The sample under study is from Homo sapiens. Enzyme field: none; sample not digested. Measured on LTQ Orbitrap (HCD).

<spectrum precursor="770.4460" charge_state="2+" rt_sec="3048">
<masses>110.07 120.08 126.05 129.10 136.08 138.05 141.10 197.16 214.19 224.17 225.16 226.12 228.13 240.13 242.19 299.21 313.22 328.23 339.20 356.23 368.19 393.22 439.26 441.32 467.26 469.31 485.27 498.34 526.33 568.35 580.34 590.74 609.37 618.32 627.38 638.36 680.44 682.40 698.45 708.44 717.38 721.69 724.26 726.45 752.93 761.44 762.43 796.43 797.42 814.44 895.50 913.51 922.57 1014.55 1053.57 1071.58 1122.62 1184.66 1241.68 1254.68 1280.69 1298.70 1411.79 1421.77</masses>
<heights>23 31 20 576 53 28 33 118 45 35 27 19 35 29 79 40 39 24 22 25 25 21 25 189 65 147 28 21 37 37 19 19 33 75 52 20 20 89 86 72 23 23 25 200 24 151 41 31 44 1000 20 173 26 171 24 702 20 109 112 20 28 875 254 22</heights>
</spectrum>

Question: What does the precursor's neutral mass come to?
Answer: Applying (m/z − 1.00728) × 2 yields 1538.877 Da.

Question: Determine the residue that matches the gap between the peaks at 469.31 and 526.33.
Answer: The residue mass of glycine (G) is 57.02, which matches the gap of 57.02.

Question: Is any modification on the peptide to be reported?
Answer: None to report.

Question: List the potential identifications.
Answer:
1. KIGGIGTVPVGRVETG (confident)

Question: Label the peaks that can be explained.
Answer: a2 at 214.19, b2-18 at 224.17, b2-17 at 225.16, internal-IGG at 228.13, b2 at 242.19, b3 at 299.21, a4 at 328.23, b4-17 at 339.20, b4 at 356.23, a5 at 441.32, b5 at 469.31, a6 at 498.34, b6 at 526.33, b12^2 at 568.35, b7-18 at 609.37, y6 at 618.32, b7 at 627.38, internal-PVGRVE at 638.36, b14^2 at 682.40, a8 at 698.45, b8-18 at 708.44, y7 at 717.38, b8 at 726.45, parent-18^2 at 761.44, y8-18 at 796.43, y8-17 at 797.42, y8 at 814.44, y9-18 at 895.50, y9 at 913.51, b10 at 922.57, y10 at 1014.55, y11-18 at 1053.57, y11 at 1071.58, y12 at 1184.66, y13 at 1241.68, y14-18 at 1280.69, y14 at 1298.70, y15 at 1411.79

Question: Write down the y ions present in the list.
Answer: y6, y7, y8, y9, y10, y11, y12, y13, y14 and y15.